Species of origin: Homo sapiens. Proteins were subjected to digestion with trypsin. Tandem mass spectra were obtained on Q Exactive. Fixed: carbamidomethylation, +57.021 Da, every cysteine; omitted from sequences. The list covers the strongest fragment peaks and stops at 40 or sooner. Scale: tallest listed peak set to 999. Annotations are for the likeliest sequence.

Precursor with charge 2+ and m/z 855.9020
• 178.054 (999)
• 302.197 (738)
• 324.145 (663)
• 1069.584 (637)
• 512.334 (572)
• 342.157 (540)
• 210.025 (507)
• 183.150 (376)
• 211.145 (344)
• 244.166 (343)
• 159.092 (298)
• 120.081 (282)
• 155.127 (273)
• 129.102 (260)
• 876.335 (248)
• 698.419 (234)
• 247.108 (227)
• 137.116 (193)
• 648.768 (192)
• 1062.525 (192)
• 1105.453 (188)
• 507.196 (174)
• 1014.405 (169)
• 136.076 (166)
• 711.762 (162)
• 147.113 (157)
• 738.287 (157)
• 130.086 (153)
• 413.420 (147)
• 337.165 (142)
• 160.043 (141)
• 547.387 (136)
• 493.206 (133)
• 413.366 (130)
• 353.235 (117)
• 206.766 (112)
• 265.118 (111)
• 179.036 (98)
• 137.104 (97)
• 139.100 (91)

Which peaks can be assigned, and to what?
{"155.127": "y1", "302.197": "y2", "512.334": "y4", "698.419": "y5", "342.157": "b3", "876.335": "b8", "507.196": "b9^2+", "648.768": "b11^2+", "137.116": "y1-H2O", "324.145": "b3-H2O", "120.081": "imm F", "159.092": "imm W"}

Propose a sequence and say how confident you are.
  GFHCESSAHWPIFK[Label:13C(6)15N(2)], probability 99%

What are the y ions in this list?
y1, y2, y4 and y5.

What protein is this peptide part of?
Eukaryotic translation initiation factor 3 subunit B (EIF3B, P55884), residues 417 to 430.

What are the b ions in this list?
b3, b8, b9 and b11.

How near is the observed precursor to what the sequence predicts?
Referenced to the computed m/z of 855.9005, the error is +1.8 ppm.